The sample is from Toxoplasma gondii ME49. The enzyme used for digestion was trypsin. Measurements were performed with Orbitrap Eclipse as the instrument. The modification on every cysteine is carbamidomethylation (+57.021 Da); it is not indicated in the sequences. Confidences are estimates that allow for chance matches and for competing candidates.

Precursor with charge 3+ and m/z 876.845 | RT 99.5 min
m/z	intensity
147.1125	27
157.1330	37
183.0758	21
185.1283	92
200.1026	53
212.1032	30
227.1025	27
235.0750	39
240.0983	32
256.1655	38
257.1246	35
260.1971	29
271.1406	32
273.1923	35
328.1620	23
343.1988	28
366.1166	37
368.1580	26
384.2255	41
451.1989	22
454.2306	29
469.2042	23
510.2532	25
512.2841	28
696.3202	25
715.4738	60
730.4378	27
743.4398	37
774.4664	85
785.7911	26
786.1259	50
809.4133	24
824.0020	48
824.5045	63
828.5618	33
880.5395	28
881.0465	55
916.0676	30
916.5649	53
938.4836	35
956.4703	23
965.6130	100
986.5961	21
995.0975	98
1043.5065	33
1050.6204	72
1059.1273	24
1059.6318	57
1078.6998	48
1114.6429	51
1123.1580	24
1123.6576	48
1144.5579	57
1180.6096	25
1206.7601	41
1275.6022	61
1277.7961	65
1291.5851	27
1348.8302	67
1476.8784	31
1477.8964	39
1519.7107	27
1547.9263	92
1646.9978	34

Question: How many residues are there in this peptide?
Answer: 25 residues in total.

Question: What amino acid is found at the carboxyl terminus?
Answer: The residue is lysine (K).

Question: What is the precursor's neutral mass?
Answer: 2627.513 Da; that is (m/z − 1.00728) times 3.

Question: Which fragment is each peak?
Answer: y1 = 147.1125 | a2 = 157.1330 | b2 = 185.1283 | AQ internal = 200.1026 | b3 = 256.1655 | QQ internal = 257.1246 | y2 = 260.1971 | AAQ internal = 271.1406 | AQQ internal = 328.1620 | TLQ internal = 343.1988 | b4 = 384.2255 | b5 = 512.2841 | y6 = 715.4738 | y13-NH3++ = 730.4378 | y14++ = 774.4664 | y15++ = 824.0020 | y15++ iso1 = 824.5045 | y7 = 828.5618 | y16++ = 880.5395 | y16++ iso1 = 881.0465 | y17++ = 916.0676 | y17++ iso1 = 916.5649 | y8 = 965.6130 | y19++ = 995.0975 | y20-NH3++ = 1050.6204 | y20++ = 1059.1273 | y20++ iso1 = 1059.6318 | y9 = 1078.6998 | y21-NH3++ = 1114.6429 | y21++ = 1123.1580 | y21++ iso1 = 1123.6576 | y10 = 1206.7601 | y11 = 1277.7961 | y12 = 1348.8302 | y13 = 1476.8784 | y14 = 1547.9263 | y15 = 1646.9978

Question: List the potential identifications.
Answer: LAAQQQGTALVAQAAQLHITLQLIK
Match confidence: 0.99
Probably mixed in: SM(ox)MIMTSFIADTFDK, charge 2, m/z 877.40; its peaks: b2 = 235.0750 | b3 = 366.1166 | y4 = 510.2532 | y6 = 696.3202 | y8 = 956.4703 | y9 = 1043.5065 | y10 = 1144.5579 | y11 = 1275.6022 | y13 = 1519.7107